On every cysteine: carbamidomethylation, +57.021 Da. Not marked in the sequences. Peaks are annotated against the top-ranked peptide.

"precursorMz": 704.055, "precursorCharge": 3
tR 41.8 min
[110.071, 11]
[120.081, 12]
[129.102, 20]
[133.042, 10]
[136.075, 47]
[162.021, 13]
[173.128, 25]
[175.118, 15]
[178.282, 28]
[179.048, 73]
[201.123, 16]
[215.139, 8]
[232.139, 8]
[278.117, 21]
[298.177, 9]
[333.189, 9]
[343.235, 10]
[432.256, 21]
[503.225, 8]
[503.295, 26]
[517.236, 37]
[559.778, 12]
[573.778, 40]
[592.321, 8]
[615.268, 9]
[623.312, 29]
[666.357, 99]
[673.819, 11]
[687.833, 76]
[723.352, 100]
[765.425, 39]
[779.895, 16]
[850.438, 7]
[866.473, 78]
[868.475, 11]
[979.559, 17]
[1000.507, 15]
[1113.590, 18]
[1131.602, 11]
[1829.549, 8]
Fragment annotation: 136.075 imm Y, 173.128 a2+, 175.118 y1+, 201.123 b2+, 215.139 int. TI, 232.139 y2+, 333.189 y3+, 432.256 y4+, 503.295 y5+, 666.357 y6+, 765.425 y7+, 866.473 y8+, 979.559 y9+, 1113.590 b11-H2O+, 1131.602 b11+
Best candidate: ISGLKPGVDYTITVYAVTGR (99%)
PTMs: none | Elemental formula: C96H156N24O29 | Theoretical neutral mass: 2109.1470 Da | Intensity explained: 42% | Cleavages seen: 10 of 19 | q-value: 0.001 | Taxon: Homo sapiens | Specificity: one end was not made by the enzyme

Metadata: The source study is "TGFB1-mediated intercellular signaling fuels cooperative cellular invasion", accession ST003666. Sample from Homo sapiens. Experimental condition: material: conditioned medium; strain: leader subpopulation. Cleaved with trypsin. MS/MS on Thermo Orbitrap Fusion Lumos Tribrid, fragmentation by HCD.